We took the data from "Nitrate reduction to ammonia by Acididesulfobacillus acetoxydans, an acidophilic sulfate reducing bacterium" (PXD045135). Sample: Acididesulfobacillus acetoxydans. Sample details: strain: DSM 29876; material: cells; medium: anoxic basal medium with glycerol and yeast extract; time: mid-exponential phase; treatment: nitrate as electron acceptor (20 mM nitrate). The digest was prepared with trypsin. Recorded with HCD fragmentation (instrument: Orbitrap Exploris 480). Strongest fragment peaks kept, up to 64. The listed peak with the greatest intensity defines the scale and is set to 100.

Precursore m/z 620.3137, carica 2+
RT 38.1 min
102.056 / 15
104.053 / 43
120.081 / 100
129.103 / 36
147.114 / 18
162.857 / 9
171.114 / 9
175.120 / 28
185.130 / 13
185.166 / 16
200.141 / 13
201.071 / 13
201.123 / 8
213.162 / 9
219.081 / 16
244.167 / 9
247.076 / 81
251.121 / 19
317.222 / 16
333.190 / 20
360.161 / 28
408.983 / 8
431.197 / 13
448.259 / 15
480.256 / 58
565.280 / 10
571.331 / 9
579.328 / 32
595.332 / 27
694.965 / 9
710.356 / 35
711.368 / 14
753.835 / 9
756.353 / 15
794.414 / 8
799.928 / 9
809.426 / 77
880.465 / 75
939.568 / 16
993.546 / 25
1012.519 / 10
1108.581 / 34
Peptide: MDLAVDFMGLK [almost certain, 99%]
PTMs: none | Formula: C55H90N12O16S2 | Bonds covered: 9 of 10 | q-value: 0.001 | Organism: Acididesulfobacillus acetoxydans | Termini: one end was not made by the enzyme | Order not shown by the fragments: G9-L10
Annotation: 104.053 is imm(M); 120.081 is imm(F); 129.103 is y1-H2O; 147.114 is y1; 171.114 is int(AV); 185.130 is int(LA); 219.081 is a2; 247.076 is b2; 317.222 is y3; 360.161 is b3; 431.197 is b4; 448.259 is y4; 595.332 is y5; 710.356 is y6; 809.426 is y7; 880.465 is y8; 993.546 is y9; 1108.581 is y10